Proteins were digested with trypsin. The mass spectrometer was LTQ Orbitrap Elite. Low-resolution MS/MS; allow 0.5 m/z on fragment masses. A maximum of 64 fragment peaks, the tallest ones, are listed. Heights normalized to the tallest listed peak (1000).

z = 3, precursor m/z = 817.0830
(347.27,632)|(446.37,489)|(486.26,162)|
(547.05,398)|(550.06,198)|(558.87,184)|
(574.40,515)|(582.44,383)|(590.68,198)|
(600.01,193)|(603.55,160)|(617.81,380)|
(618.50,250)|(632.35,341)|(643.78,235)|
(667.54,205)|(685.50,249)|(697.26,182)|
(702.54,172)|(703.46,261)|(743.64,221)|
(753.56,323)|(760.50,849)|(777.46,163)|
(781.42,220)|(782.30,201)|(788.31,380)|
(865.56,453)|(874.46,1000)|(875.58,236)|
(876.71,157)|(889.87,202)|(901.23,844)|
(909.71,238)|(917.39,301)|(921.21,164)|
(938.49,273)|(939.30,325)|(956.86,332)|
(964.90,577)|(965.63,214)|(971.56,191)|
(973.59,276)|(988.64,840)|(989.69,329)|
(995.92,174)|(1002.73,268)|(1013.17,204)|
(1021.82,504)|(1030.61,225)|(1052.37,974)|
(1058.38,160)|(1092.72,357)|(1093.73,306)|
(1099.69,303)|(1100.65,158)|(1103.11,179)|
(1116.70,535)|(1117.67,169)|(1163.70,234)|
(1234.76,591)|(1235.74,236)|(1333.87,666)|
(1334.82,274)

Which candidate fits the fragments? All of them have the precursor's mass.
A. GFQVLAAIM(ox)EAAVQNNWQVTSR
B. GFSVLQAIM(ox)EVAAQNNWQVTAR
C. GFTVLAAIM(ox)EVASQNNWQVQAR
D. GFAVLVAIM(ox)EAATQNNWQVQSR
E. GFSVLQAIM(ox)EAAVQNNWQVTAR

Chosen: E (GFSVLQAIM(ox)EAAVQNNWQVTAR).

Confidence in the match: very high
Ion assignments: 347.27 y3, 446.37 y4, 574.40 y5, 760.50 y6, 874.46 y7, 988.64 y8, 1116.70 y9, 558.87 y9(2+), 643.78 y11(2+), 909.71 y16(2+), 973.59 y17(2+), 632.35 b6, 703.46 b7, 1092.72 b10, 1163.70 b11, 582.44 b11(2+), 1234.76 b12, 617.81 b12(2+), 1333.87 b13, 667.54 b13(2+), 788.31 b15(2+), 938.49 b17(2+), 1002.73 b18(2+), 1052.37 b19(2+), 971.56 y8-17, 486.26 b5-18, 685.50 b7-18, 875.58 y7 isotope, 989.69 y8 isotope, 1093.73 b10 isotope, 1117.67 y9 isotope, 1235.74 b12 isotope, 1334.82 b13 isotope